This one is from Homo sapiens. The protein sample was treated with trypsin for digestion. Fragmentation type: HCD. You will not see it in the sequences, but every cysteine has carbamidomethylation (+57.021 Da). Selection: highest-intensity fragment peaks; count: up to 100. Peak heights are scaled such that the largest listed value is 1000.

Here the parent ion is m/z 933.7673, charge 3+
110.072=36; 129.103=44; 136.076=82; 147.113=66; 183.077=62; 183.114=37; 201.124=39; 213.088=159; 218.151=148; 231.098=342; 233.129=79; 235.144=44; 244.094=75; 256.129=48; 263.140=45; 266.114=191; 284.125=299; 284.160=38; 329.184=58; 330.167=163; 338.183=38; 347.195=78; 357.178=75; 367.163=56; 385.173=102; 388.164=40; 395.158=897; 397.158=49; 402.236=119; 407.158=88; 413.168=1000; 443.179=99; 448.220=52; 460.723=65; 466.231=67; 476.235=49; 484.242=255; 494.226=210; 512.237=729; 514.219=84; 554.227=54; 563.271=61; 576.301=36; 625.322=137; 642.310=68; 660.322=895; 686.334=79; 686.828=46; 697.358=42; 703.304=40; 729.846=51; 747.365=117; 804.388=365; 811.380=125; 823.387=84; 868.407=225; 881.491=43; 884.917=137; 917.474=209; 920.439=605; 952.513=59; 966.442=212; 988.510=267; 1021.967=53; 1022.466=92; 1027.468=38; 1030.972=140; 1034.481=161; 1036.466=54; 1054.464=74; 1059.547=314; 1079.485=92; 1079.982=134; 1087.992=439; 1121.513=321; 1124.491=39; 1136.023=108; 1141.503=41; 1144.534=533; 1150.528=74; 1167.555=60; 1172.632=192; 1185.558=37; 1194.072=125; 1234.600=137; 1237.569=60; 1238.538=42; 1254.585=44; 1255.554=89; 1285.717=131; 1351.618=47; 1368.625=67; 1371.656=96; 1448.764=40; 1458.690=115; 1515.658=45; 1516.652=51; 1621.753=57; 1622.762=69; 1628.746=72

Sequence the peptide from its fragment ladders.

The precursor, m/z 933.7673 with charge state 3+, has neutral mass 2798.280 Da.

y series, read from the C-terminus, starting from water plus a proton (19.018):
y1 147.113: +128.095 = K
y2 218.151: +71.038 = A
y3 347.195: +129.044 = E
y4 476.235: +129.040 = E
y5 563.271: +87.036 = S
y6 660.322: +97.051 = P
y7 823.387: +163.065 = Y
y8 920.439: +97.052 = P
y9 1034.481: +114.042 = N
y10 1121.513: +87.032 = S
y11 1234.600: +113.087 = L/I
y12 1371.656: +137.056 = H
y13 1458.690: +87.034 = S
y14 1621.753: +163.063 = Y
Whole peptide (MH+) minus the last y ion: 1177.53 = a stretch that the mass alone does not identify

Take a proton (1.007) as the start and read the b series from the N-terminus:
b(n) 183.077: +182.070 = a stretch that the mass alone does not identify
b(n) 284.125: +101.048 = T
b(n) 413.168: +129.043 = E
b(n) 512.237: +99.069 = V
b(n) 625.322: +113.085 = L/I
b(n) 868.407: +243.085 = a gap that may be D + Q, or E + N, or G + W (this step gives no order)

Given the precursor mass, the b ion at 868.407 and the y ion at 1621.753 break bonds that are 310.13 apart: a gap that may be F + Y (this step gives no order)

These singly charged ions give only part of the sequence: [gap 182.070]TEVL[gap 243.085][gap 310.13]YSHLSNPYPSEEAK. I and L are not distinguished.

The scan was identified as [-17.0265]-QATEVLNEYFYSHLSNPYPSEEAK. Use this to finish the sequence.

182.070: [-17.0265]-QA, 182.069 by calculation
243.085: NE, 243.086 by calculation
310.13: YF, 310.132 by calculation
Whole peptide: calculated 2798.271 Da, measured 2798.280.

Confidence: 99%
Fragment matches: 147.113 y1 | 218.151 y2 | 347.195 y3 | 476.235 y4 | 563.271 y5 | 660.322 y6 | 823.387 y7 | 920.439 y8 | 460.723 y8^2 | 1034.481 y9 | 1121.513 y10 | 1234.600 y11 | 1371.656 y12 | 686.334 y12^2 | 1458.690 y13 | 729.846 y13^2 | 1621.753 y14 | 811.380 y14^2 | 884.917 y15^2 | 966.442 y16^2 | 1030.972 y17^2 | 1087.992 y18^2 | 1144.534 y19^2 | 1194.072 y20^2 | 183.077 b2 | 284.125 b3 | 413.168 b4 | 512.237 b5 | 625.322 b6 | 868.407 b8 | 129.103 y1-H2O | 201.124 y2-NH3 | 329.184 y3-H2O | 330.167 y3-NH3 | 642.310 y6-H2O | 1021.967 y17-H2O^2 | 1079.485 y18-NH3^2 | 1136.023 y19-NH3^2 | 1185.558 y20-NH3^2 | 266.114 b3-H2O | 395.158 b4-H2O | 494.226 b5-H2O | 256.129 a3 | 385.173 a4 | 484.242 a5 | 213.088 internal TE-H2O | 231.098 internal TE | 244.094 internal NE | 338.183 internal SHL | 357.178 internal LNE | 388.164 internal YSH | 407.158 internal NEY | 443.179 internal PSEE | 514.219 internal PSEEA | 554.227 internal NEYF | 110.072 imm. H | 136.076 imm. Y | 1022.466 y17-H2O^2+i | 1079.982 y18-NH3^2+i | 1622.762 y14+i